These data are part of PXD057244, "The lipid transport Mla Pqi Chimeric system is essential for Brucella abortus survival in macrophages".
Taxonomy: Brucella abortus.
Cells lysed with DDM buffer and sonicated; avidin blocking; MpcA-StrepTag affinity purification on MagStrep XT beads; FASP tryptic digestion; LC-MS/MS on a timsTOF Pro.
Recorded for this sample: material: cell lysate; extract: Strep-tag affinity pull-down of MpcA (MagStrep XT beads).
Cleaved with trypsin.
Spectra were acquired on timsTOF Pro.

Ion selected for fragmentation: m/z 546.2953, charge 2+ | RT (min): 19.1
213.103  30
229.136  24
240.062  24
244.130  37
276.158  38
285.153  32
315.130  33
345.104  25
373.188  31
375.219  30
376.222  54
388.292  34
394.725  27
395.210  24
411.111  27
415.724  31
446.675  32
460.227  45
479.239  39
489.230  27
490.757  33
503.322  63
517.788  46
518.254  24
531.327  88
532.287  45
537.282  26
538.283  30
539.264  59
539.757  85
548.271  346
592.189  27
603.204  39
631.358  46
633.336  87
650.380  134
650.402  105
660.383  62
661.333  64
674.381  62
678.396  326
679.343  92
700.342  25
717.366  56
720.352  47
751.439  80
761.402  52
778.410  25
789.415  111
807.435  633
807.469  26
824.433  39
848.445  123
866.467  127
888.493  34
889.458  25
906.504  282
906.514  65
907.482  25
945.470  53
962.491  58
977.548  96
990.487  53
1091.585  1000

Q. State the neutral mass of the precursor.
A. With 1.00728 as the proton mass, (m/z − 1.00728) × 2 = 1090.576 Da.

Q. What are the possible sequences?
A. GGAVEFRVEK (0.99)

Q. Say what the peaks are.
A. y2 = 276.158, b4 = 285.153, y3 = 375.219, y6-H2O++ = 395.210, y9++ = 517.788, y4 = 531.327, internal VEFR = 532.287, parent-H2O++ = 537.282, y5-H2O = 660.383, y5 = 678.396, b7-NH3 = 700.342, b7 = 717.366, y6-H2O = 789.415, y6 = 807.435, y7-H2O = 888.493, y7 = 906.504, b9 = 945.470, y8 = 977.548, parent = 1091.585

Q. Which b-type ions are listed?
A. b4, b7 and b9.

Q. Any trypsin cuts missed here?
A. The count is 1, after R7.

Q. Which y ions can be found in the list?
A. y2, y3, y4, y5, y6, y7, y8 and y9.

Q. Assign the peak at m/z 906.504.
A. The signal at m/z 906.504 is annotated y7: the last 7 residues (VEFRVEK), charge 1+.